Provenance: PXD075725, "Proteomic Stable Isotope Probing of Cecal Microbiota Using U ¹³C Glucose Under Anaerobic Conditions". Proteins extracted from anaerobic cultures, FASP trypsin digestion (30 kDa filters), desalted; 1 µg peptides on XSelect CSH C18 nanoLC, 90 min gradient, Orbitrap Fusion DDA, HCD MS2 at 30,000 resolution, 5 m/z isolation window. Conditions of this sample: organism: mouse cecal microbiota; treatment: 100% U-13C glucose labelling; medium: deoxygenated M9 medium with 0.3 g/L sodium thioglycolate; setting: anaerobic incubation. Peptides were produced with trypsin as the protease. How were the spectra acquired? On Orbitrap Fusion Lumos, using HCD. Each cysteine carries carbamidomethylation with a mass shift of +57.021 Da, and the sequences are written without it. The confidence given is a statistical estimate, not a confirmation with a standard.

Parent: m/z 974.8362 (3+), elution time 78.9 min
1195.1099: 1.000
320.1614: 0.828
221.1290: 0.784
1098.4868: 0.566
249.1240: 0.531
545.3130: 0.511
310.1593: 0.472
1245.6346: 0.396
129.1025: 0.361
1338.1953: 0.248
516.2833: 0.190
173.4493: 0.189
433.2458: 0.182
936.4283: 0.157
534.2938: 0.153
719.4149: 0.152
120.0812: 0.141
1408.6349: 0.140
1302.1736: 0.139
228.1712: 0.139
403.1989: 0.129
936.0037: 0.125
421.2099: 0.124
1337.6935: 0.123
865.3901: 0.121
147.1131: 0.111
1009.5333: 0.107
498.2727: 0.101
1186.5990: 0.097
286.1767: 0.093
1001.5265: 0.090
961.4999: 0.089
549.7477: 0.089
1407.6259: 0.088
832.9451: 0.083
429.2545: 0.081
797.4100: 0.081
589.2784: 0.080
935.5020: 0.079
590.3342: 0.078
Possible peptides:
1. TFALTPEEIANAPKEFEGFATLPLMGK	90%
Modified residues: none
Monoisotopic mass: 2921.4885 Da
Error: -0.6 ppm
Matched intensity: 65%
Bonds covered: 7 of 26
Observed mass: 2921.487 Da
Annotation: 147.1131 is y1; 545.3130 is y5; 832.9451 is y15++; 1195.1099 is y22++; 1245.6346 is y23++; 1302.1736 is y24++; 1337.6935 is y25++; 249.1240 is b2; 320.1614 is b3; 433.2458 is b4; 534.2938 is b5; 129.1025 is y1-H2O; 1186.5990 is y22-NH3++; 516.2833 is b5-H2O; 221.1290 is a2; 286.1767 is internal ALT; 120.0812 is immonium F; 1338.1953 is y25++ 13C